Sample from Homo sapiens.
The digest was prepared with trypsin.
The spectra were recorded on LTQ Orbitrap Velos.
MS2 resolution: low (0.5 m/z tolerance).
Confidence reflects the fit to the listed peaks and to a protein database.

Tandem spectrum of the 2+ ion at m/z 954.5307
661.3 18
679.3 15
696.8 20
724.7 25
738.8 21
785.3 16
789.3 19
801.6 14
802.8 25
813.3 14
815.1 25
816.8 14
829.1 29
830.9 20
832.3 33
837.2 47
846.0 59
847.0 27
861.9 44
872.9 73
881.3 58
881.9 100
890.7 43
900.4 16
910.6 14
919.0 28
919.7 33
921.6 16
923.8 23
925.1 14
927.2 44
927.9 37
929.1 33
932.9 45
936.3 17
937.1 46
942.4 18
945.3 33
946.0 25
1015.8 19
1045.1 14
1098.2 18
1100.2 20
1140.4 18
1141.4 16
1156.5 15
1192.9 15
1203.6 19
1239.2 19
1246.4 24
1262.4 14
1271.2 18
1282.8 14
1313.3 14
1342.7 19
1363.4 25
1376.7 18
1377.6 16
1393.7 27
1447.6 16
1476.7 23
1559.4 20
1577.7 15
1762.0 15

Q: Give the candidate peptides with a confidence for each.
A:
* GKLYSLGNGRWMLTLAK - very strong

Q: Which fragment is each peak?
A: 1246.4: y11, 861.9: y15 2+, 1363.4: b12, 1476.7: b13, 1577.7: b14, 789.3: b14 2+, 846.0: b15 2+, 881.3: b16 2+, 945.3: precursor-H2O 2+

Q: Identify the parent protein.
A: 2',3'-cyclic-nucleotide 3'-phosphodiesterase (CNP, P09543), residues 370 to 386.